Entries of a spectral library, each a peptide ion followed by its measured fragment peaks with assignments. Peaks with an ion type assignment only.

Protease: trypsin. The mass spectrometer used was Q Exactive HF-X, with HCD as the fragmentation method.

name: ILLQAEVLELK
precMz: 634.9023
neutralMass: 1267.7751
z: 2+
Mz: [101.073,129.104,130.088,147.115,199.183,227.178,242.153,260.200,313.191,340.262,355.239,389.246,456.270,502.332,601.401,730.443,801.482,911.525,912.518,929.542,1042.628,1155.721]
int: [6,11,8,18,100,98,28,17,5,8,7,11,9,16,11,18,60,5,22,33,58,9]
label: ["immonium Q","y1-H2O","y1-NH3","y1","a2","b2","internal-LQ","y2","internal-LQA","b3","internal-LLQ","y3","y8-H2O 2+","y4","y5","y6","y7","y8-H2O","y8-NH3","y8","y9","y10"]
Chance of being right: 99%